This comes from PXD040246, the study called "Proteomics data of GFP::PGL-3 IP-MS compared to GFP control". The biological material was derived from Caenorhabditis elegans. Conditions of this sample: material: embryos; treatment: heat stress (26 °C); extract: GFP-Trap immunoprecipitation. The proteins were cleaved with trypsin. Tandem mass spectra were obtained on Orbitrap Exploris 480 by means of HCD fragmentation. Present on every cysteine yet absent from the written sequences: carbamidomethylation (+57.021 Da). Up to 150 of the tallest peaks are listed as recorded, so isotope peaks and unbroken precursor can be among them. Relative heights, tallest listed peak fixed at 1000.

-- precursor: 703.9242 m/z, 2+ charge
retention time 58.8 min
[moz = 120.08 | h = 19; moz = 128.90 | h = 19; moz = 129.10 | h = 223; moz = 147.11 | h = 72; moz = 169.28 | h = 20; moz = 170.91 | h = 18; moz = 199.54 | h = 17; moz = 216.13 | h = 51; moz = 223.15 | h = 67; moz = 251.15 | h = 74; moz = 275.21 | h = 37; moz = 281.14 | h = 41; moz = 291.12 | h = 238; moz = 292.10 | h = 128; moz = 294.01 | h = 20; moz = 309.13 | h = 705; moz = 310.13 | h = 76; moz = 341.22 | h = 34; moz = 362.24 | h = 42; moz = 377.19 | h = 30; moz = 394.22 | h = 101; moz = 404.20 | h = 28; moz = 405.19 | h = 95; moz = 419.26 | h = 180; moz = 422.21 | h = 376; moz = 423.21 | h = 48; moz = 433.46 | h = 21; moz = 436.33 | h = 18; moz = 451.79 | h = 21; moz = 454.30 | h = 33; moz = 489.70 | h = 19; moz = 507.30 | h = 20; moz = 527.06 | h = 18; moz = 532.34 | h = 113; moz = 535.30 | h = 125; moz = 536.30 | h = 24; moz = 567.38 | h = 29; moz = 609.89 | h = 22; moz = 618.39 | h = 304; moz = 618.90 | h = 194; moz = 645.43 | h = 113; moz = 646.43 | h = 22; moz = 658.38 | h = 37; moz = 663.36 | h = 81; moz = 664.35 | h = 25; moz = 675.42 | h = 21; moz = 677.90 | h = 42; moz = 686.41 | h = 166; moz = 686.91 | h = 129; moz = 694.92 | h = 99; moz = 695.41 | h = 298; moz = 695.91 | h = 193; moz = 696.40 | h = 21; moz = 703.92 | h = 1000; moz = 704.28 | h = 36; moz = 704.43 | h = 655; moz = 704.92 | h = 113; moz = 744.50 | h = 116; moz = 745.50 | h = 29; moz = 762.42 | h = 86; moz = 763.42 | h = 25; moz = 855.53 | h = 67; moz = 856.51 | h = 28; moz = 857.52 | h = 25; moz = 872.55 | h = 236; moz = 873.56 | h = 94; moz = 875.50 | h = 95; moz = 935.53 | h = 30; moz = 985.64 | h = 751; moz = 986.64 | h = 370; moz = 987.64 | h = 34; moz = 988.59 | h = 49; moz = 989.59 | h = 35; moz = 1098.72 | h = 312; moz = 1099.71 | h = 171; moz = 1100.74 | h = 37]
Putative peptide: GNHIIQVLLGSKK
Posterior probability: 99%
Alternative assignments: none
Modified residues: none
Molecular formula: C63H111N19O17
Calculated monoisotopic mass: 1405.8405 Da
Explained intensity: 89%
Protein's organism: Caenorhabditis elegans
Specificity: one end was not made by the enzyme
Order not shown by the fragments: none
Fragment annotation: 129.10 (y1-H2O), 147.11 (y1), 216.13 (internal-SK), 223.15 (internal-HI-CO), 251.15 (internal-HI), 275.21 (y2), 281.14 (a3), 291.12 (b3-H2O), 292.10 (b3-NH3), 309.13 (b3), 310.13 (b3 13C), 341.22 (internal-IQV), 362.24 (y3), 394.22 (a4), 404.20 (b4-H2O), 405.19 (b4-NH3), 419.26 (y4), 422.21 (b4), 423.21 (b4 13C), 454.30 (internal-IIQV), 507.30 (a5), 532.34 (y5), 535.30 (b5), 536.30 (b5 13C), 618.39 (y11++), 618.90 (y11++ 13C), 645.43 (y6), 646.43 (y6 13C), 663.36 (b6), 675.42 (y12++), 694.92 (precursor-H2O++), 695.41 (precursor-NH3++), 695.91 (precursor-NH3++ 13C), 703.92 (precursor++), 704.43 (precursor++ 13C), 704.92 (precursor++ 13C2), 744.50 (y7), 745.50 (y7 13C), 762.42 (b7), 763.42 (b7 13C), 855.53 (y8-NH3), 872.55 (y8), 873.56 (y8 13C), 875.50 (b8), 985.64 (y9), 986.64 (y9 13C), 987.64 (y9 13C2), 988.59 (b9), 989.59 (b9 13C), 1098.72 (y10)